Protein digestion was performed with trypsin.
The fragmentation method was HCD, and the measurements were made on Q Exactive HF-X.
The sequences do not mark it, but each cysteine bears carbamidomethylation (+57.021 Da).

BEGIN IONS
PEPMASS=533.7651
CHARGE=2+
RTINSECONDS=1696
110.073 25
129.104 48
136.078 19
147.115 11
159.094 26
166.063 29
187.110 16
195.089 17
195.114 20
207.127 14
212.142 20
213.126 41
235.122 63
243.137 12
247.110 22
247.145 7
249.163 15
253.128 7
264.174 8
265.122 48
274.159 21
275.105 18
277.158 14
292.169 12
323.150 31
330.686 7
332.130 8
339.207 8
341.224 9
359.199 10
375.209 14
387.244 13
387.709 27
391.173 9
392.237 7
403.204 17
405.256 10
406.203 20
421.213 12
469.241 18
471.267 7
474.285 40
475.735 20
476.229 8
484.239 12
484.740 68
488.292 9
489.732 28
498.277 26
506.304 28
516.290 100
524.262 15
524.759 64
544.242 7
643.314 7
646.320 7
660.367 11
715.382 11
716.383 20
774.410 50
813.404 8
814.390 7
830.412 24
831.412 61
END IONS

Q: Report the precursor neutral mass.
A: Computed: 1065.516 Da. Method: (m/z − 1.00728) × 2.

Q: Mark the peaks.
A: 147.115 -> y1 | 474.285 -> y4 | 660.367 -> y5 | 330.686 -> y5 2+ | 359.199 -> y6 2+ | 774.410 -> y7 | 387.709 -> y7 2+ | 469.241 -> y8 2+ | 129.104 -> y1-H2O | 275.105 -> b2-H2O | 332.130 -> b3-H2O | 265.122 -> a2 | 524.759 -> prec-H2O 2+ | 136.078 -> imm Y | 159.094 -> imm W

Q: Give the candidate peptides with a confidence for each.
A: EYGGWGNRK
How sure: 99%

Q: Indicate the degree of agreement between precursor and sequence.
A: Theory gives m/z 533.7569; the error is then +15.4 ppm.

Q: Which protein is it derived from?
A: 6-phospho-beta-glucosidase (MX635_07350, A0AAW8REY9, Carnobacterium divergens), residues 149 to 157; it is shared, with other genes numbering 2.

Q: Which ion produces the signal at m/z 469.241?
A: That's y8 2+ at m/z 469.241, in other words the last 8 residues (YGGWGNRK), charge 2+.